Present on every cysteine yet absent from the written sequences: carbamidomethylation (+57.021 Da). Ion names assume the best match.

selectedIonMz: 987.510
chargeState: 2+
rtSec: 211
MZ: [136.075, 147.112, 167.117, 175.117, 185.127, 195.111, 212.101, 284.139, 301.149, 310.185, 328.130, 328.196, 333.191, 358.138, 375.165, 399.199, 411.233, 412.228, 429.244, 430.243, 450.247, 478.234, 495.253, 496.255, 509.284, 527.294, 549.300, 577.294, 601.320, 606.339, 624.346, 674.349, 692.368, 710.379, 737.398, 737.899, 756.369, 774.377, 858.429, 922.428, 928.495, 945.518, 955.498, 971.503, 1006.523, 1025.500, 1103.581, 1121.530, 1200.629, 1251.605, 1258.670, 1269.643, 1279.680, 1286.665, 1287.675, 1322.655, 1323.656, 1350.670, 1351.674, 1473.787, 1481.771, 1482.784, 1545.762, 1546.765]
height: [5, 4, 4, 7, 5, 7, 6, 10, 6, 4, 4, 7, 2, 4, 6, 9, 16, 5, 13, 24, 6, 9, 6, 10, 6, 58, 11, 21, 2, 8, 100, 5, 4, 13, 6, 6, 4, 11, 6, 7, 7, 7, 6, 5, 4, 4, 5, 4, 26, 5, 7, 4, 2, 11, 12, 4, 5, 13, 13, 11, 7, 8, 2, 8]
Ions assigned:
147.112,y1
167.117,int(PP-CO)
195.111,int(PP)
284.139,int(PW)
301.149,int(AQT)
310.185,b3-H2O
328.196,b3
333.191,y2
411.233,b4-H2O
429.244,b4
430.243,y3
495.253,y9-NH3++
509.284,y4-H2O
527.294,y4
577.294,int(PPGPEV)
624.346,y5
710.379,b7-CH4SO
756.369,b7-H2O
774.377,b7
1006.523,y9
1025.500,b10
1103.581,y10
1200.629,y11
1251.605,b12
1286.665,b13-CH4SO
1287.675,b13-CH4SO iso1
1350.670,b13
1351.674,b13 iso1
1481.771,y14-CH4SO
1482.784,y14-CH4SO iso1
1545.762,y14
Candidate: KAQTPTM(+15.99)PPGPEVPPPWK
Est. probability: 99%
Could also be: none
PTMs: oxidation on M7
Chemical formula: C91H140N22O25S
Explained intensity: 68%
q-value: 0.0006
Precursor neutral mass: 1973.005 Da
Stretches of unproven order: K1-Q3, P5-M7, P11-E12

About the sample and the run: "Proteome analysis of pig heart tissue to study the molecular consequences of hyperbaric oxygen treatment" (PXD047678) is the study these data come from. The sample originates from Sus scrofa domesticus. Sample conditions: material: heart tissue (left ventricle); treatment: control (normobaric ventilation); extract: Triton X-100 soluble supernatant. Proteins were proteolysed with trypsin. Measured on Q Exactive (HCD).